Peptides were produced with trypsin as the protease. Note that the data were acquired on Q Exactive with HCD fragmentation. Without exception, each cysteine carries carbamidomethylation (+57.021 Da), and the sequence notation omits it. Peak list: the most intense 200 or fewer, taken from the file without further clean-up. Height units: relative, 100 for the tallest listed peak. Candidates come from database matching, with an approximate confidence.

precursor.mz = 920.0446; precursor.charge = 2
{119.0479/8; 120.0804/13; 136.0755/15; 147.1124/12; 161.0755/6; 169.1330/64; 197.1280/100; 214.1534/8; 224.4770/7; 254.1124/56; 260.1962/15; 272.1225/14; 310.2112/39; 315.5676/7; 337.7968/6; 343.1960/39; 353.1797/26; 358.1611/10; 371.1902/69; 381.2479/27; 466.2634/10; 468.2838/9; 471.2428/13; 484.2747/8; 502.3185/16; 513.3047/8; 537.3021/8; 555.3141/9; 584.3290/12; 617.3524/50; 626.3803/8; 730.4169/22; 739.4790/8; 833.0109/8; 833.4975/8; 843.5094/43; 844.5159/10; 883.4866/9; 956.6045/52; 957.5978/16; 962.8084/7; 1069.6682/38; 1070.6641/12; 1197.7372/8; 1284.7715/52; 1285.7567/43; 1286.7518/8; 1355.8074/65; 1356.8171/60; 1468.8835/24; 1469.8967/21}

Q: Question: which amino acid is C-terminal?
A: The residue is lysine (K).

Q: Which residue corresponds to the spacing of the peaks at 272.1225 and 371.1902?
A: Spacing 99.0677 -> valine (V), residue mass 99.0684.

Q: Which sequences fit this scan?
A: SSPVIASQLLLIDEIIK [secure, 99%]

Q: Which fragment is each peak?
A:
147.1124 y1
260.1962 y2
502.3185 y4
617.3524 y5
843.5094 y7
956.6045 y8
1069.6682 y9
1197.7372 y10
1284.7715 y11
1355.8074 y12
1468.8835 y13
833.0109 y15(2+)
272.1225 b3
371.1902 b4
484.2747 b5
555.3141 b6
883.4866 b9
254.1124 b3-H2O
353.1797 b4-H2O
466.2634 b5-H2O
537.3021 b6-H2O
343.1960 a4
169.1330 PV-CO internal
197.1280 PV internal
310.2112 PVI internal
358.1611 IDE internal
381.2479 PVIA internal
471.2428 LIDE internal
844.5159 y7 iso1
1070.6641 y9 iso1
1356.8171 y12 iso1
1469.8967 y13 iso1

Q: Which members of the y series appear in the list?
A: y1, y2, y4, y5, y7, y8, y9, y10, y11, y12, y13 and y15.